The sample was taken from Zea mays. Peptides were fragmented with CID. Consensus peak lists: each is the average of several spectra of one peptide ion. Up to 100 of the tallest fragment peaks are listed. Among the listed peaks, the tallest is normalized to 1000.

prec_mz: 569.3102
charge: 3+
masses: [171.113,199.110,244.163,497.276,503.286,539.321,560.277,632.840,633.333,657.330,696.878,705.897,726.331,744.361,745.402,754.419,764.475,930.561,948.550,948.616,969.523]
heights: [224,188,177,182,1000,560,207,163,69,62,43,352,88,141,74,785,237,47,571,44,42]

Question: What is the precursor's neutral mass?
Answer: Neutral mass = 3 × (m/z − 1.00728) = 1704.909 Da.

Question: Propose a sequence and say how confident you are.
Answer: PTPPTYTPSPKPPTPK
Chance of being right: 0.99
Next best: none found

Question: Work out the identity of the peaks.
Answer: [(171.113, "a2"), (199.110, "b2"), (244.163, "y2"), (503.286, "y14+++"), (539.321, "y5"), (560.277, "int(PPTYT)"), (632.840, "b12++"), (633.333, "b12++ M+1"), (657.330, "b6"), (696.878, "y13-H2O++"), (705.897, "y13++"), (754.419, "y14++"), (764.475, "y7"), (930.561, "y9-H2O"), (948.550, "y9")]